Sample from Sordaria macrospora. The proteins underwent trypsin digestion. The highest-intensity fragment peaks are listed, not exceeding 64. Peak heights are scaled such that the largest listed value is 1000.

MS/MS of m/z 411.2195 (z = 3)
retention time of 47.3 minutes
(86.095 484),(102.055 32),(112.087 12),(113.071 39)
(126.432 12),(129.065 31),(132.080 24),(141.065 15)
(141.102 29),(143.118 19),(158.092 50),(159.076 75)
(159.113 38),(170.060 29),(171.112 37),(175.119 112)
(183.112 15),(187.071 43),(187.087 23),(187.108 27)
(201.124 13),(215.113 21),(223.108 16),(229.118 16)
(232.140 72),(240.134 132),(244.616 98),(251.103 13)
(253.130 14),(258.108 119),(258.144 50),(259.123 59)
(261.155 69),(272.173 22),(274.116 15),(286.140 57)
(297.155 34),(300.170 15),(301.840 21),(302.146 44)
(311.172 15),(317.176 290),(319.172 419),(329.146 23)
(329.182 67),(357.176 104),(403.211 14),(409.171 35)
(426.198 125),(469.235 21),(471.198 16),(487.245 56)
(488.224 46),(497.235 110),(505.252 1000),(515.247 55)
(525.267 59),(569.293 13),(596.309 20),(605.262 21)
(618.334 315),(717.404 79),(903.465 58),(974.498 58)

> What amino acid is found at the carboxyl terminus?
Arginine, R.

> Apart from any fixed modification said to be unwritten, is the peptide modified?
The answer is no.

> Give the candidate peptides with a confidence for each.
ASVAGEVLWSGR - 99%

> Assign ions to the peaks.
* 86.095 = imm. L/I
* 102.055 = imm. E
* 112.087 = imm. R-NH3
* 129.065 = AG internal
* 141.065 = b2-H2O
* 143.118 = VA-CO internal
* 158.092 = y1-NH3
* 159.076 = b2
* 159.113 = SV-CO internal
* 171.112 = VA internal
* 175.119 = y1
* 187.071 = GE internal
* 187.108 = SV internal
* 201.124 = EV-CO internal
* 215.113 = y2-NH3
* 229.118 = EV internal
* 232.140 = y2
* 240.134 = b3-H2O
* 244.616 = y4-NH3²⁺
* 253.130 = y4²⁺
* 258.108 = AGE internal
* 258.144 = b3
* 286.140 = GEV internal
* 300.170 = LW internal
* 302.146 = y3-NH3
* 311.172 = b4-H2O
* 319.172 = y3
* 329.182 = b4
* 357.176 = VAGE internal
* 487.245 = y4-H2O
* 488.224 = y4-NH3
* 497.235 = b6-H2O
* 505.252 = y4
* 515.247 = b6
* 596.309 = b7-H2O
* 618.334 = y5
* 717.404 = y6
* 903.465 = y8
* 974.498 = y9